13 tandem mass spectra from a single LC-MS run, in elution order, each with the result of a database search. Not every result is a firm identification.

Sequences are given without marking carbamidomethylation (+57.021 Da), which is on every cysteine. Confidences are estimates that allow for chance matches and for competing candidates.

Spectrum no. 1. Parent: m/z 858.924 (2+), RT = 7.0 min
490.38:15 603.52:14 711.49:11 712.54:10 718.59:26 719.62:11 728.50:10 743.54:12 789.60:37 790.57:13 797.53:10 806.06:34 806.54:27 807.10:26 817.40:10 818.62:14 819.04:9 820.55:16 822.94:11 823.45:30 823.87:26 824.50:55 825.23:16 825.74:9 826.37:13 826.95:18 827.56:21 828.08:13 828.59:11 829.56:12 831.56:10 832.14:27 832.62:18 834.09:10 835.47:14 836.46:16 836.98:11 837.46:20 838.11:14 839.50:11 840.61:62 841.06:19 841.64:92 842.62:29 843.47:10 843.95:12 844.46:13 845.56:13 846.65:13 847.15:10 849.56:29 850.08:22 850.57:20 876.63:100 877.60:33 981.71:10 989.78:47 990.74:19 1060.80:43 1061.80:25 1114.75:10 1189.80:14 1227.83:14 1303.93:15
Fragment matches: none
Proposed sequence: no reliable match
Neutral mass: 1715.833 Da

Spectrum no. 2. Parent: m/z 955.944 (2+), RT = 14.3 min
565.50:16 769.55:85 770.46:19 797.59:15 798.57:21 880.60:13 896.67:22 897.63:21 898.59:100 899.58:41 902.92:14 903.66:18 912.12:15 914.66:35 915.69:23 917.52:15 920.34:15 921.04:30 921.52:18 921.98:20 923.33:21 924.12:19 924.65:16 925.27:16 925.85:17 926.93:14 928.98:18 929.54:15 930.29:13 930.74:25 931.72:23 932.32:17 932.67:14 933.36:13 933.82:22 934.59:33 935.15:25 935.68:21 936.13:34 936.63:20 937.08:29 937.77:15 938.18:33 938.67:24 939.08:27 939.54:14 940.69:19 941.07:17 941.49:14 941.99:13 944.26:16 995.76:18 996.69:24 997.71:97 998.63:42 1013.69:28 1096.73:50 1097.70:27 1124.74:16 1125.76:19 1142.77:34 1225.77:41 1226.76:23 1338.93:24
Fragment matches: 565.50 (y4), 769.55 (y6 +GM[+15.9949]), 898.59 (y7 +E), 997.71 (y8 +V), 1096.73 (y9 +V), 1225.77 (y10 +E), 1338.93 (y11 +L), 914.66 (b8), 1013.69 (b9 +V), 1142.77 (b10 +E), 880.60 (y7-H2O), 797.59 (b7-H2O), 798.57 (b7-NH3), 896.67 (b8-H2O), 995.76 (b9-H2O), 996.69 (b9-NH3), 1124.74 (b10-H2O), 1125.76 (b10-NH3), 770.46 (y6 iso1), 899.58 (y7 iso1), 915.69 (b8 iso1), 998.63 (y8 iso1), 1097.70 (y9 iso1), 1226.76 (y10 iso1)
Proposed sequence: SLQ[+0.9840]NELEVVEGM[+15.9949]QFDR - uncertain, 60%; or SLQN[+0.9840]ELEVVEGM[+15.9949]QFDR - outside chance, 35%
Neutral mass: 1909.873 Da

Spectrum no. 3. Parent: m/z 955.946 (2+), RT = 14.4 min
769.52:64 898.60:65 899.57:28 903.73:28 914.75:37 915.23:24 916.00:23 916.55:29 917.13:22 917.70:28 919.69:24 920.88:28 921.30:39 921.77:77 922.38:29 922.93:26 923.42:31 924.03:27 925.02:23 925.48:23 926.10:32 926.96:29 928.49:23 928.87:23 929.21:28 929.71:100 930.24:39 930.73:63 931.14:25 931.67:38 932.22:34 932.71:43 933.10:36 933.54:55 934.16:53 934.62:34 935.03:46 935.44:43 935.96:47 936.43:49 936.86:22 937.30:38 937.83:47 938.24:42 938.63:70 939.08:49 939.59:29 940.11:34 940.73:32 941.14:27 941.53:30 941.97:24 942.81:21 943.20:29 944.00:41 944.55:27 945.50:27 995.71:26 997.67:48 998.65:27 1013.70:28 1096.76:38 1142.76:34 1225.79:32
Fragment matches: none
Proposed sequence: unassigned
Neutral mass: 1909.877 Da

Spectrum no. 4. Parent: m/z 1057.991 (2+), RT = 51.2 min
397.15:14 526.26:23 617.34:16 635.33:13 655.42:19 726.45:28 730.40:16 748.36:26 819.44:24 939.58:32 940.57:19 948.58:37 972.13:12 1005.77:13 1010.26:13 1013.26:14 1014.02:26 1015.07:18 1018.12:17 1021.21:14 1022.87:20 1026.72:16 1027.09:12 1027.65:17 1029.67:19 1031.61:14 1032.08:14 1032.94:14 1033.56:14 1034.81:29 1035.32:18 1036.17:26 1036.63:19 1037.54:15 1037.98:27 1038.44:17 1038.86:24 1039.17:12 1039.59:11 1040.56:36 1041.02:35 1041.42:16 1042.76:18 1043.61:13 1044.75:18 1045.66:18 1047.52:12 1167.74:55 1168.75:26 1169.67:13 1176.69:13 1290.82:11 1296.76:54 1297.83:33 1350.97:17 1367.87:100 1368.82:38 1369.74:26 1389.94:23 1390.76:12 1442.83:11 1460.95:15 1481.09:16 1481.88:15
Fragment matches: none
Proposed sequence: not identified
Neutral mass: 2113.967 Da

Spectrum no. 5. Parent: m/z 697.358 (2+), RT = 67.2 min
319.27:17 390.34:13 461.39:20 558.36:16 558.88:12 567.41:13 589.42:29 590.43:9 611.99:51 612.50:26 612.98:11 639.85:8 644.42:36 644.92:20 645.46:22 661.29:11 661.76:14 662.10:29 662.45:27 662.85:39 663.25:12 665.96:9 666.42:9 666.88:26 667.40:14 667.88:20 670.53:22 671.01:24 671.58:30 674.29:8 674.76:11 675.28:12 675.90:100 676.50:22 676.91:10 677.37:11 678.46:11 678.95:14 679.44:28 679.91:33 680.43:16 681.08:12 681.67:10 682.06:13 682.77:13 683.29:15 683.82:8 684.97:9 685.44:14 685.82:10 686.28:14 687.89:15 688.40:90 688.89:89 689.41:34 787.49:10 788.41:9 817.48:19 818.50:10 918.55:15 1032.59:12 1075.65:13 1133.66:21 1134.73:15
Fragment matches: none
Proposed sequence: unknown
Neutral mass: 1392.701 Da

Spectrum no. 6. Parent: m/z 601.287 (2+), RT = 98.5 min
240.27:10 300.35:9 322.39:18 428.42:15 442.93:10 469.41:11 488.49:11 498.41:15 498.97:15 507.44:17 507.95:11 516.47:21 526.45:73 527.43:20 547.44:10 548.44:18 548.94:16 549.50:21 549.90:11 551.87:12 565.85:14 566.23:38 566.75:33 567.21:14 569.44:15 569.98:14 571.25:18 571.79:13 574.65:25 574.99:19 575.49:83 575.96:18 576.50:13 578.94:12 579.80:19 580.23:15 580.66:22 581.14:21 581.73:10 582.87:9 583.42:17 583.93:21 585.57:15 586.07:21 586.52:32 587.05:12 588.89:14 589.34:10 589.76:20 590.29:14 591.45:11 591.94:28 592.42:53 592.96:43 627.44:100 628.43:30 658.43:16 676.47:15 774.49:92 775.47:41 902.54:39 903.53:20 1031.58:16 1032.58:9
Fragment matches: none
Proposed sequence: unknown
Neutral mass: 1200.559 Da

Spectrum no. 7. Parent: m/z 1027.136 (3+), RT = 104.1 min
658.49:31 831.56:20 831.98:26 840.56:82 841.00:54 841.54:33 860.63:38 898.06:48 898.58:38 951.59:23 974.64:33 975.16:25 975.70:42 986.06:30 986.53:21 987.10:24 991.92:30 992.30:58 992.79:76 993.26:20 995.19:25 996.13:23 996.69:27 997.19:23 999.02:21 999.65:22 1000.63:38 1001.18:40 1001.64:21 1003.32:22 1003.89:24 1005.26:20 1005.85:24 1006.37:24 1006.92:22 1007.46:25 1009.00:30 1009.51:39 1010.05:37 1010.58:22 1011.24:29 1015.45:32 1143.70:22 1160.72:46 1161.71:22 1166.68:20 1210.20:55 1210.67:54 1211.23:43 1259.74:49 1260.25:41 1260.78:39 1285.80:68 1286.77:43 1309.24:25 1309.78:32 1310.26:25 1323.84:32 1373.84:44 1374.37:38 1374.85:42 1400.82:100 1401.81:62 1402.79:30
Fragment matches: 658.49 (y5), 860.63 (y7 +SD), 975.70 (y8 +D), 1160.72 (y10 +QG), 1323.84 (y11 +Y), 840.56 (y15++), 898.06 (y16++ +D), 1210.67 (b22++), 1143.70 (y10-NH3), 1166.68 (y21++ or b10-H2O), 1161.71 (y10 iso1)
Proposed sequence: FWEVIADEHGVDPTGTYQGDSDLQLER at M+2 - outside chance, 35%; or FWEVIADEHGVDPTGTYQ[+0.9840]GDSDLQLER at M+1 - outside chance, 30%
Neutral mass: 3078.386 Da (M+2 peak)

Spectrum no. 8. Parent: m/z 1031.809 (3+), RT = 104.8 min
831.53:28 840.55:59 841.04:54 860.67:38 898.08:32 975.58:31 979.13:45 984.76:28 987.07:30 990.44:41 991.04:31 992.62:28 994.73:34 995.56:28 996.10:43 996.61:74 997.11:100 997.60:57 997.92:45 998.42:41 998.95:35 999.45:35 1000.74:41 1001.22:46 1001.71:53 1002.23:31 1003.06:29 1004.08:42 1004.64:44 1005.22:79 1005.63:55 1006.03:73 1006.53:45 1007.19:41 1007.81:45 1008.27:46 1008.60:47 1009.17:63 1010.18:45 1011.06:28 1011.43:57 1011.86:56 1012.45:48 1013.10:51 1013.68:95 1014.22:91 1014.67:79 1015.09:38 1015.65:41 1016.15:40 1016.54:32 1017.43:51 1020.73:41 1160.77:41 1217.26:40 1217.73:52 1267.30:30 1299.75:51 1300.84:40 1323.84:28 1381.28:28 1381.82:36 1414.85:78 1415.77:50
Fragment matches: 860.67 (y7), 975.58 (y8 +D), 1160.77 (y10 +QG), 1323.84 (y11 +Y), 840.55 (y15++), 898.08 (y16++ +D), 1299.75 (b11), 1414.85 (b12 +D), 831.53 (y15-H2O++), 1300.84 (b11 iso1), 1415.77 (b12 iso1)
Proposed sequence: FW[+15.9949]EVIADEHGVDPTGTYQGDSDLQLER - outside chance, 20%; or FWEVIADEH[+15.9949]GVDPTGTYQGDSDLQLER - outside chance, 20%
Neutral mass: 3092.405 Da

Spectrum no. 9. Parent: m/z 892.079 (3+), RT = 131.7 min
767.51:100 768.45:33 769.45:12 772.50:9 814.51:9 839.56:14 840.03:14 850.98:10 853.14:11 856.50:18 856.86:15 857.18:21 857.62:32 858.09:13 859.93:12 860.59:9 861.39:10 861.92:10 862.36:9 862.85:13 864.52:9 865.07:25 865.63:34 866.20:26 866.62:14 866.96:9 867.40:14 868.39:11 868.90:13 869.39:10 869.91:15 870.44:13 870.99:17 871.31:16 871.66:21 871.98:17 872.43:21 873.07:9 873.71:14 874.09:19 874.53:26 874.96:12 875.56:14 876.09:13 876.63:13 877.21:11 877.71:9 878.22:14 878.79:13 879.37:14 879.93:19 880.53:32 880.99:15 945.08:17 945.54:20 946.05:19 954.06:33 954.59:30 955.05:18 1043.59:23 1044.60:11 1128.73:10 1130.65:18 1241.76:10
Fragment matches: none
Proposed sequence: unidentified
Neutral mass: 2673.215 Da

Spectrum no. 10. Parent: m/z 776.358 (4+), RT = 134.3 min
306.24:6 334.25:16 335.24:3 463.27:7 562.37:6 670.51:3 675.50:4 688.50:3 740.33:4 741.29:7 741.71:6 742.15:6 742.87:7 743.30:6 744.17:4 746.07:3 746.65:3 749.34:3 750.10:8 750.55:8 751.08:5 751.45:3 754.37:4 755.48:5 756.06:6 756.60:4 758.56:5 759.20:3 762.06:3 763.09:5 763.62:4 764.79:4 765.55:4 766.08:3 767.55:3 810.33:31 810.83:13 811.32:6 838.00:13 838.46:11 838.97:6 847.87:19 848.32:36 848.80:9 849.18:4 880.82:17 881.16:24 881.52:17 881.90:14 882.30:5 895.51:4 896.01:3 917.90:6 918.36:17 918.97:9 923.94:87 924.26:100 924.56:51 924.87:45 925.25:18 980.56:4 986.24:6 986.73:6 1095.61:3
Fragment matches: none
Proposed sequence: unidentified
Neutral mass: 3101.403 Da

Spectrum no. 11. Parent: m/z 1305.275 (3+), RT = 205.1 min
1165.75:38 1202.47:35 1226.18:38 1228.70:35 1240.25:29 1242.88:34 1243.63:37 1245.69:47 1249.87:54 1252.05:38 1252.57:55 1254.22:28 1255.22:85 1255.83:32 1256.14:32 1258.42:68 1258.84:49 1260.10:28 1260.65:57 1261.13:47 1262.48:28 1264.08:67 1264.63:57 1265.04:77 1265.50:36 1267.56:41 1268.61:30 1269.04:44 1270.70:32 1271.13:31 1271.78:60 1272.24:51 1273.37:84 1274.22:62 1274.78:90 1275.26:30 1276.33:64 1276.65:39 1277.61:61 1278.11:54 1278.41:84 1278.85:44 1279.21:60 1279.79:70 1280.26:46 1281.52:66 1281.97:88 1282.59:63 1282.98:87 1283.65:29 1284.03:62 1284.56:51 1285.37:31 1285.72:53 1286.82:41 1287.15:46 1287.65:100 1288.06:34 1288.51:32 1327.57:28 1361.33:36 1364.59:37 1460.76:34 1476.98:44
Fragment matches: none
Proposed sequence: no peptide assigned
Neutral mass: 3912.803 Da

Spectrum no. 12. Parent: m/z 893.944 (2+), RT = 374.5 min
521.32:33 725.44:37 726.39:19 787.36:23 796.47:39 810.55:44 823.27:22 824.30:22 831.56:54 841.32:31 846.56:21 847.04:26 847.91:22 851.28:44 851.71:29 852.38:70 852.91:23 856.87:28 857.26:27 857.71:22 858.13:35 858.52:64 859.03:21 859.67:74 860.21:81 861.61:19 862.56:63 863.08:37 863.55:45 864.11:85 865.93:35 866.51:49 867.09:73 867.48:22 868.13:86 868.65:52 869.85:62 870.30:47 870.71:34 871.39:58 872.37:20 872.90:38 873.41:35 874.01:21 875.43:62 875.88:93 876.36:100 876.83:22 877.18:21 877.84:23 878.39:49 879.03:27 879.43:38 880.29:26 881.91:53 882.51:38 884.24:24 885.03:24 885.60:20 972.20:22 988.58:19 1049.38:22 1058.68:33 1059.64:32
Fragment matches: 521.32 (y4), 725.44 (y6 +GF), 796.47 (y7 +A), 1058.68 (y9 +YV), 858.52 (y16++), 726.39 (y6 iso1)
Proposed sequence: ALSIDAGTYVAGFSNMR[+14.0157] - outside chance, 35%
Neutral mass: 1785.873 Da

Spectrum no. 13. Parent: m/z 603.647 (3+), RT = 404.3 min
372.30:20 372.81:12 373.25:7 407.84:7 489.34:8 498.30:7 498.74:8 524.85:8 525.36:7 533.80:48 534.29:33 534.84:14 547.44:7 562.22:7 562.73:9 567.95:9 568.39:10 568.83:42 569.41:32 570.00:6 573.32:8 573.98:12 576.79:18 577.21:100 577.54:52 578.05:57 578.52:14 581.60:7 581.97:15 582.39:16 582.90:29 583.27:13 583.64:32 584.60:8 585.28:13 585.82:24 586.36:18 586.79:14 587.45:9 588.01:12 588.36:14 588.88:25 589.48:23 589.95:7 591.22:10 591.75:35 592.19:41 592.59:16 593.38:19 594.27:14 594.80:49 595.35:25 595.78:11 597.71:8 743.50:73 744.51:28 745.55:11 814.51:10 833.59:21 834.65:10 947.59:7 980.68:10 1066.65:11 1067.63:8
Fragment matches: 547.44 (y5), 743.50 (y7 +PV), 372.30 (y7++), 814.51 (y8 +A), 407.84 (y8++), 576.79 (y11++ +SSY), 498.30 (b8++), 1066.65 (b9 +A), 533.80 (b9++), 582.39 (b10++ +P), 573.32 (b10-H2O++), 489.34 (y9++ or b8-H2O++), 597.71 (precursor-H2O+++), 744.51 (y7 iso1), 1067.63 (b9 iso1)
Proposed sequence: IHFM[+15.9949]LSSYAPVISAEK - outside chance, 35%; or IH[+15.9949]FMLSSYAPVISAEK - outside chance, 5%
Neutral mass: 1807.919 Da

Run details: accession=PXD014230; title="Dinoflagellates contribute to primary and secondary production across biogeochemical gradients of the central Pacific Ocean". The sample: organism: marine plankton community; material: particulate biomass on filter; setting: 200 m depth; station: 5. Digestion protease: trypsin. Instrument: Orbitrap Fusion. Fragment masses are of low resolution, good to about 0.5 m/z.